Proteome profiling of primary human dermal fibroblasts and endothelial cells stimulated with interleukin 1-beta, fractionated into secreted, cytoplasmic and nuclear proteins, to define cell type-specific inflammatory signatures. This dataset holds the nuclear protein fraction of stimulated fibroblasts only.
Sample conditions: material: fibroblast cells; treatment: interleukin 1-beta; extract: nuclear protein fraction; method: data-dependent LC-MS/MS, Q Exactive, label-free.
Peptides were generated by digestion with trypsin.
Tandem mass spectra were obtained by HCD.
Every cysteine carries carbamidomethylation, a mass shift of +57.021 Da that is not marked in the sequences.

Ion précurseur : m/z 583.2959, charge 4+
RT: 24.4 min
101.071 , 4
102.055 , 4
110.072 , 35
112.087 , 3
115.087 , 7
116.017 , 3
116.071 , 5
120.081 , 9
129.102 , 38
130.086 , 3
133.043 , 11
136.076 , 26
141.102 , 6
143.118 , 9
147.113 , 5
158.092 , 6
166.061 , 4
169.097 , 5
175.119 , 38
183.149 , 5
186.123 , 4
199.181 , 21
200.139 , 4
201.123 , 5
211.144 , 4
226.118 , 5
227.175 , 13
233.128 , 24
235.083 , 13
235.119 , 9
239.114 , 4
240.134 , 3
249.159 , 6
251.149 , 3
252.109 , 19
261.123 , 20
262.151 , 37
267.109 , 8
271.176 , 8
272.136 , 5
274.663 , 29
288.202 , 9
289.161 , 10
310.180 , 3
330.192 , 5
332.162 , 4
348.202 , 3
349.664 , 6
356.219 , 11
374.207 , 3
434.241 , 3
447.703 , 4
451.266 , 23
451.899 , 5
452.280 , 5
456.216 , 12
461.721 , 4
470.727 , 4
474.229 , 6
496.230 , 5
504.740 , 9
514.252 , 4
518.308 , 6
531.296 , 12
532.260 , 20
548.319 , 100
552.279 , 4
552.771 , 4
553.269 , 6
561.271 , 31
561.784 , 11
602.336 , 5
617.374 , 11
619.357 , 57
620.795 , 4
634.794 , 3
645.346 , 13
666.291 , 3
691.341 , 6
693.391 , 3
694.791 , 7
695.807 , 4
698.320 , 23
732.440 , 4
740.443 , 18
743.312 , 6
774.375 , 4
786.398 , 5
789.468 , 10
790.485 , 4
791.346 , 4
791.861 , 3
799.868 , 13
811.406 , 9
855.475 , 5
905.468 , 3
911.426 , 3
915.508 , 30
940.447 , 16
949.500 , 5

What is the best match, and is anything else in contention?
LPHEKHHNQPYCGIAPYIR, 0.99

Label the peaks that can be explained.
101.071: Imm-Q
102.055: Imm-E
110.072: Imm-H
112.087: Imm-R-NH3
133.043: Imm-C(cam)
136.076: Imm-Y
141.102: int. AP-CO
158.092: y1-NH3+
169.097: int. AP
175.119: y1+
183.149: a2+
211.144: b2+
226.118: int. QP
233.128: int. PY-CO
235.119: int. PH
239.114: int. HE-CO
252.109: int. HN
261.123: int. PY
267.109: int. HE
271.176: y2-NH3+
274.663: y4++
288.202: y2+
310.180: y5++
330.192: b3-H2O+
332.162: int. APY
348.202: b3+
374.207: int. PYI
434.241: y3-NH3+
451.266: y3+
531.296: y4-NH3+
532.260: int. HEKH
548.319: y4+
552.279: b9-H2O++
552.771: b9-NH3++
553.269: b9-NH3++ 13C
619.357: y5+
691.341: b11++
732.440: y6+
789.468: y7+
799.868: b13++
940.447: b16++
949.500: y8+

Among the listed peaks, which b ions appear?
b2, b3, b11, b13 and b16.

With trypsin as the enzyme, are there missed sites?
1 missed: after K5.

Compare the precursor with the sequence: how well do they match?
Calculated m/z 583.2957 implies an error of +0.3 ppm.